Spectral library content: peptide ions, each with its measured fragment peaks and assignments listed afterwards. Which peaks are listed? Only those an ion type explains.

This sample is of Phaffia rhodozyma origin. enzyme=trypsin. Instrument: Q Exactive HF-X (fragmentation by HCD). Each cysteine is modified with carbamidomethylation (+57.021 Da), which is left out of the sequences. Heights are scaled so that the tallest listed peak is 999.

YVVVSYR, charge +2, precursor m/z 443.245
136.076; 999 immonium Y
175.119; 158 y1
235.144; 749 a2
263.139; 199 b2
408.187; 42 y3-NH3
425.214; 128 y3
524.283; 298 y4
623.351; 801 y5
722.420; 103 y6
Assignment confidence: 99%

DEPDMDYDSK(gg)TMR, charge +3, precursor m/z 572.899
136.076; 448 immonium Y
175.119; 497 y1
217.082; 999 a2
245.077; 259 b2
407.207; 256 y3
459.153; 244 PDMD internal
736.375; 210 y5
736.810; 210 y11++
851.404; 203 y6
1014.467; 163 y7
1129.494; 174 y8
1260.536; 134 y9
Assignment confidence: 99%

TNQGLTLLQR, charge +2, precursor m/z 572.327
112.087; 110 immonium R-NH3
158.092; 999 y1-NH3
175.119; 411 y1
198.087; 101 b2-H2O
199.071; 113 b2-NH3
216.098; 440 b2
303.177; 209 y2
327.130; 99 b3-NH3
384.151; 125 b4-NH3
416.261; 318 y3
455.777; 224 y8-H2O++
529.345; 298 y4
630.393; 750 y5
743.478; 260 y6
800.499; 930 y7
911.528; 177 y8-NH3
928.558; 511 y8
Assignment confidence: 99%